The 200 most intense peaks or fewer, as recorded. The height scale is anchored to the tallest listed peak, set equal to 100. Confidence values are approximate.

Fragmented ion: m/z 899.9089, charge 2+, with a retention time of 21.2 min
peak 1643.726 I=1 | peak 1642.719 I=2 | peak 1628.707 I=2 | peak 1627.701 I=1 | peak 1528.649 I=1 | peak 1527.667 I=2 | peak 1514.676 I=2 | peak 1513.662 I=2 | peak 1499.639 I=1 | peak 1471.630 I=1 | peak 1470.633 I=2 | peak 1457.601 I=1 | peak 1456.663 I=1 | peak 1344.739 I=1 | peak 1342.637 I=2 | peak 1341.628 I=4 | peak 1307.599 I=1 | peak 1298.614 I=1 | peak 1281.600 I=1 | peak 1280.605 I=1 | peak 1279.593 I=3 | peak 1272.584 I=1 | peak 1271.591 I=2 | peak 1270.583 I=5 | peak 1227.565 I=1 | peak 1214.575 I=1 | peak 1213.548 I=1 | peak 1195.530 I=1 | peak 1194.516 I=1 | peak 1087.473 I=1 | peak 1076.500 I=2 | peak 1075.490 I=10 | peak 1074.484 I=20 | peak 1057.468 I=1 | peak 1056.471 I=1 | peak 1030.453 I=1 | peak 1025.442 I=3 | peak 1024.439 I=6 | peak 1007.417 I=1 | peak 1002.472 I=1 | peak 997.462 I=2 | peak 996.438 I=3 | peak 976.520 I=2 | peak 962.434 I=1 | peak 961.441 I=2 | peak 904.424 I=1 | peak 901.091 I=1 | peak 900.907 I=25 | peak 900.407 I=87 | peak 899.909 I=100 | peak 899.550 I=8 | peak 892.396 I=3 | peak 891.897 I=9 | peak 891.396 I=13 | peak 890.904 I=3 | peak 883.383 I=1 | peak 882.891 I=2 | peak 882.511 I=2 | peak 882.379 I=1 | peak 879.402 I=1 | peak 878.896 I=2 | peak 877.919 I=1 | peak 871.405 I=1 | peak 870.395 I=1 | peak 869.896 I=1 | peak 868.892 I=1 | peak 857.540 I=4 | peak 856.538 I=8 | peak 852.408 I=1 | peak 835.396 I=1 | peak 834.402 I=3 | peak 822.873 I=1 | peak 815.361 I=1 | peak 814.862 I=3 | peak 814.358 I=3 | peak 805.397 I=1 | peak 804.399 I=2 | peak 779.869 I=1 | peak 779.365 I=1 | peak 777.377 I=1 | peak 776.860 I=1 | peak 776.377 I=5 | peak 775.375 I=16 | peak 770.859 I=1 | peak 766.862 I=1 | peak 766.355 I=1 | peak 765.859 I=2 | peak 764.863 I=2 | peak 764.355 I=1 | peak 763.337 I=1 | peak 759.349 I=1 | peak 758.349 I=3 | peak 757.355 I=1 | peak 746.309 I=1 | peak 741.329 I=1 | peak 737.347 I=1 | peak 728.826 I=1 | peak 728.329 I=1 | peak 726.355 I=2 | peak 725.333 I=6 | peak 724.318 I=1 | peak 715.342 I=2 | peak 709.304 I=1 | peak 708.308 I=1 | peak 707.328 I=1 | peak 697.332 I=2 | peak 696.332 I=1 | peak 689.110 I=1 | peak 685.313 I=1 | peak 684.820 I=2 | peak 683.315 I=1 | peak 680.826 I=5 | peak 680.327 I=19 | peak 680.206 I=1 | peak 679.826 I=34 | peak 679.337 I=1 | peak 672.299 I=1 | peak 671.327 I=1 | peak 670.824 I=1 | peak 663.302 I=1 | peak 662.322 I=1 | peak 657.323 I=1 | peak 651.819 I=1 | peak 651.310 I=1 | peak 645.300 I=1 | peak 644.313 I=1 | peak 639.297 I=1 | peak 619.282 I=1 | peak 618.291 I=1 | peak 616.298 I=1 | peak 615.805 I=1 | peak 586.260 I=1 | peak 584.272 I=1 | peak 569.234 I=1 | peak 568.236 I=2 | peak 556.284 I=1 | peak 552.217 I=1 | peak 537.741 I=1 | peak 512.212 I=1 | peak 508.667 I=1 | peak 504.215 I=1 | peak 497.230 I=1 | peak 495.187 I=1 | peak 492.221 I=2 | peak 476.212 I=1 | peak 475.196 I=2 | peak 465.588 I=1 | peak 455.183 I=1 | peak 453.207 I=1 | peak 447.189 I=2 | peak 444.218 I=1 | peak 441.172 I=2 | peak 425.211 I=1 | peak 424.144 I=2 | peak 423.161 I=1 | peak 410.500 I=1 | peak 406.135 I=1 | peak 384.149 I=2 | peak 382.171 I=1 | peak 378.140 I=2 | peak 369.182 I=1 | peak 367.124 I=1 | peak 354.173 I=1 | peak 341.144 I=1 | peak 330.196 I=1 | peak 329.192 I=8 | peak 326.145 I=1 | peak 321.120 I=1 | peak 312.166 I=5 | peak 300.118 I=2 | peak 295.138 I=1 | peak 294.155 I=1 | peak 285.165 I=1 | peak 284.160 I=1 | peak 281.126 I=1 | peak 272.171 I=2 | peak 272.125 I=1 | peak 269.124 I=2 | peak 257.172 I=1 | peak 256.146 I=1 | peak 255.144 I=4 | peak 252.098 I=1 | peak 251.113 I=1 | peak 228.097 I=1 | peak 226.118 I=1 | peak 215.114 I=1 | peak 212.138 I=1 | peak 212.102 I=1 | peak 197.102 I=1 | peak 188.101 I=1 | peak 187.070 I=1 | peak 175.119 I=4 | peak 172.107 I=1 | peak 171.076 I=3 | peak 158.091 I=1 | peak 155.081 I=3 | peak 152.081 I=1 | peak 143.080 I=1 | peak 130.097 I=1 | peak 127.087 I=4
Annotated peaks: none made
ID: no reliable match
Neutral mass: 1797.803 Da

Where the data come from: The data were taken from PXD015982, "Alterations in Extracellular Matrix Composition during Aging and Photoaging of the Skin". The material is from Homo sapiens. Experimental condition: material: skin, inner arm (sun-protected); extract: insoluble ECM fraction (CNBr digest). Digestion protease: trypsin. Fragmentation: HCD; instrument: LTQ Orbitrap Velos.